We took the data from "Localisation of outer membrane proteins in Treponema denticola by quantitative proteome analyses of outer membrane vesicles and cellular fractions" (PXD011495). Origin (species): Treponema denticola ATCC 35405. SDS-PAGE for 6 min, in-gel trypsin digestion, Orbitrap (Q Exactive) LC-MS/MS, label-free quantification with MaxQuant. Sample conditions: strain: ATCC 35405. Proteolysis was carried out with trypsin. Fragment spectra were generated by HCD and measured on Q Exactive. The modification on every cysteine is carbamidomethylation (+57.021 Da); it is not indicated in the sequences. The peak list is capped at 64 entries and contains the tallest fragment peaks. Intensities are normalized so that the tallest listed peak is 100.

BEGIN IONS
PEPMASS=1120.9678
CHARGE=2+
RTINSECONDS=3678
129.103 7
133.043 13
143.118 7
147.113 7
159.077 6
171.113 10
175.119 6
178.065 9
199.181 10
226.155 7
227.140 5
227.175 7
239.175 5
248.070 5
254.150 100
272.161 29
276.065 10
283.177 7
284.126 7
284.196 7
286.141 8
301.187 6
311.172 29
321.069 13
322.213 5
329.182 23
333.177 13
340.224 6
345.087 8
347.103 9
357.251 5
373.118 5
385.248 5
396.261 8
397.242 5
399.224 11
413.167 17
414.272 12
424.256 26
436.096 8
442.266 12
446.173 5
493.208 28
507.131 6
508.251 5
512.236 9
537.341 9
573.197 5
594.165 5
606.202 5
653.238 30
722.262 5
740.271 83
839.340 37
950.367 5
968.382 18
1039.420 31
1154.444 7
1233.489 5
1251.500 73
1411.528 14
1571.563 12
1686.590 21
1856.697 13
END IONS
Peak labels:
147.113: y1 +K
333.177: y3 +GE
493.208: y4 +C
653.238: y5 +C
740.271: y6 +S
839.340: y7 +V
968.382: y8 +E
1039.420: y9 +A
1154.444: y10 +D
1251.500: y11 +P
1411.528: y12 +C
1571.563: y13 +C
1686.590: y14 +D
1856.697: y16 +GI
159.077: b2 +GT
272.161: b3 +I
385.248: b4 +I
442.266: b5 +G
129.103: y1-H2O
722.262: y6-H2O
950.367: y8-H2O
1233.489: y11-H2O
254.150: b3-H2O
424.256: b5-H2O
537.341: b6-H2O
357.251: a4
414.272: a5
143.118: IG-CO internal
171.113: IG internal
199.181: II-CO internal
227.175: II internal
248.070: SC internal
276.065: DC internal
284.126: PDA internal
284.196: IIG internal
286.141: GID internal
321.069: CC internal
347.103: CGE internal
373.118: CPD internal
399.224: IGID internal
413.167: PDAE internal
436.096: DCC internal
446.173: GIDC internal
507.131: CCGE internal
512.236: PDAEV internal
133.043: immonium C(cam)
Possible peptides:
1. GTIIGIDCCPDAEVSCCGEK (0.99)
Modifications: only the fixed ones | Precursor mass error: -0.3 ppm | Bond coverage: 17 of 19 | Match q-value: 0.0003 | Organism: Treponema denticola | Observed mass: 2239.921 Da | Stretches of unproven order: G1-T2, G18-E19